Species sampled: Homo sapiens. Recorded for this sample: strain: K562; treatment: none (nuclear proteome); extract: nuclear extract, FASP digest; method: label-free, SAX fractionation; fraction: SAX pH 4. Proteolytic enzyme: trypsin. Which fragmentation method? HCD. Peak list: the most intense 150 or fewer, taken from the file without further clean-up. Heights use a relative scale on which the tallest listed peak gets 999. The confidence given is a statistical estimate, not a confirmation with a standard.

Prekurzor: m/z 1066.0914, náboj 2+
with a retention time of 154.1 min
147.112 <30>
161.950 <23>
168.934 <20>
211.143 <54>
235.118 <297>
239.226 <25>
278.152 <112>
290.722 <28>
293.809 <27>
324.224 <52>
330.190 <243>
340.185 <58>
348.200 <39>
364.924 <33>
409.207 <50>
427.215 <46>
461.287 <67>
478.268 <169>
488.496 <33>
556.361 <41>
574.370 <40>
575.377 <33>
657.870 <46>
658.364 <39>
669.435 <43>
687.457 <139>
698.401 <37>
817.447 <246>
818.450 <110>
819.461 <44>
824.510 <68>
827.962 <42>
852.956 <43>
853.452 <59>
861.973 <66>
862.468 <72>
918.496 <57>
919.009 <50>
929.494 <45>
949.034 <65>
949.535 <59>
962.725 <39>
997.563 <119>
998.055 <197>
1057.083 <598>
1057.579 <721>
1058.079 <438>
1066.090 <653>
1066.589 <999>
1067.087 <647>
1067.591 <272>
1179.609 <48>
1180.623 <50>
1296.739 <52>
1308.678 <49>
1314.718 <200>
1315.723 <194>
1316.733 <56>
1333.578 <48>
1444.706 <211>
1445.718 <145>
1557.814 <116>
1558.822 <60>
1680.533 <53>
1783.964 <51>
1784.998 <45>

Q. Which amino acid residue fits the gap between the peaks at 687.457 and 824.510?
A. Observed difference: 137.053. Matching residue: histidine (H). Residue mass: 137.059.

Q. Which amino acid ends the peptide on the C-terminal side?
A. Lysine [K].

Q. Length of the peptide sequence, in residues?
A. 18 residues.

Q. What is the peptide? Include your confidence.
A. {"HPLLLLHQSFQPLESIMK": "99%"}

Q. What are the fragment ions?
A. y1+ +K = 147.112 | y2+ +M = 278.152 | y4+ +SI = 478.268 | y7+ +PLE = 817.447 | y10+ +SFQ = 1179.609 | y12+ +HQ = 1444.706 | y13+ +L = 1557.814 | y15+ +LL = 1783.964 | y16++ +L = 949.034 | y17++ +P = 997.563 | b2+ +HP = 235.118 | b3+ +L = 348.200 | b4+ +L = 461.287 | b5+ +L = 574.370 | b6+ +L = 687.457 | b7+ +H = 824.510 | b11+ = 1314.718 | b11++ = 657.870 | b3-H2O+ = 330.190 | b5-H2O+ = 556.361 | b6-H2O+ = 669.435 | b11-H2O+ = 1296.739 | b15-H2O++ = 861.973 | b16-H2O++ = 918.496 | b16-NH3++ = 919.009 | precursor-H2O++ = 1057.083 | precursor++ = 1066.090 | PL internal = 211.143 | PLL internal = 324.224 | PLE internal = 340.185 | PLES internal = 427.215 | y7+ isotope = 818.450 | b15-H2O++ isotope = 862.468 | y16++ isotope = 949.535 | precursor-H2O++ isotope = 1057.579 | precursor-H2O++ 2nd isotope = 1058.079 | precursor++ isotope = 1066.589 | precursor++ 2nd isotope = 1067.087 | precursor++ 3rd isotope = 1067.591 | y10+ isotope = 1180.623 | b11+ isotope = 1315.723 | b11+ 2nd isotope = 1316.733 | y12+ isotope = 1445.718 | y13+ isotope = 1558.822